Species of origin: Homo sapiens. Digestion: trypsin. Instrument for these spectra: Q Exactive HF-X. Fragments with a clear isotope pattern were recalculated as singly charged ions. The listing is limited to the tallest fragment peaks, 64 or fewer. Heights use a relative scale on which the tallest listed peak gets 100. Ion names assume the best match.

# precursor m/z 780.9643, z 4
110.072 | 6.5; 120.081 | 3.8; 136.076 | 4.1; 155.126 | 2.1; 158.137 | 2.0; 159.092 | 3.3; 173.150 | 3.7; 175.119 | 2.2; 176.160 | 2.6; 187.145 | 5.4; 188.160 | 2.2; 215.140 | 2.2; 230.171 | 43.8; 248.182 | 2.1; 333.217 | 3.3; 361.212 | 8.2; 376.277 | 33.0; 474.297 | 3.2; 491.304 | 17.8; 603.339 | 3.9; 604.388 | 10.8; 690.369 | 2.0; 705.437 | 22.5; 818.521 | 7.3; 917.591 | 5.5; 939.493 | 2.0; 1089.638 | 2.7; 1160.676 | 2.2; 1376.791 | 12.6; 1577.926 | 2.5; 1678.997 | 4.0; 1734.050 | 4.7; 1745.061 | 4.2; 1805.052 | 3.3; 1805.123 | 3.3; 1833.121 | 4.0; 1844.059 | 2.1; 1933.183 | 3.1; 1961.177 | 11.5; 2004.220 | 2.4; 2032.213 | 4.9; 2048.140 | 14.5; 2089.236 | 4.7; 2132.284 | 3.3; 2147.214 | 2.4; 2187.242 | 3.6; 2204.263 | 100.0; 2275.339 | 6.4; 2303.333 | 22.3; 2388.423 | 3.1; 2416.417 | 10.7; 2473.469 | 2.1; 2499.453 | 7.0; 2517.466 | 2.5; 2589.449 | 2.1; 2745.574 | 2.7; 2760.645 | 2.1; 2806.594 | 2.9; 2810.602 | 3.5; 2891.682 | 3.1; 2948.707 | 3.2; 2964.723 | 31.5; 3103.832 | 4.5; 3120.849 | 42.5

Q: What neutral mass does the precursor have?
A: A neutral mass of 3119.828 Da follows from (m/z − 1.00728) × 4.

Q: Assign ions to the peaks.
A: 376.277 y1, 491.304 y2, 604.388 y3, 705.437 y4, 818.521 y5, 917.591 y6, 1089.638 y8, 1160.676 y9, 1745.061 y12, 2760.645 y19, 361.212 b1, 474.297 b2, 603.339 b3, 690.369 b4, 1376.791 b8, 1734.050 b9, 1833.121 b10, 1961.177 b11, 2032.213 b12, 2089.236 b13, 2204.263 b14, 2303.333 b15, 2416.417 b16, 2517.466 b17, 2745.574 b19, 2187.242 b14-NH3, 2499.453 b17-H2O, 333.217 a1, 1805.123 a10, 1933.183 a11, 2004.220 a12, 2275.339 a15, 2388.423 a16, 3120.849 parent, 187.145 internal LT-CO, 215.140 internal LT, 230.171 tag ion

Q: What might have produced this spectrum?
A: (tmt)-MIESLTK(tmt)DK(tmt)VQAGDVITIDK(tmt) (99%)

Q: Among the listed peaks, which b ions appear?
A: b1, b2, b3, b4, b8, b9, b10, b11, b12, b13, b14, b15, b16, b17 and b19.

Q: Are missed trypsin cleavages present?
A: No cut occurred after K7 and K9, so the count is 2.

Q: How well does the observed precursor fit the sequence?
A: Expected m/z 780.9645; deviation -0.2 ppm.

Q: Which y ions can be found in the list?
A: y1, y2, y3, y4, y5, y6, y8, y9, y12 and y19.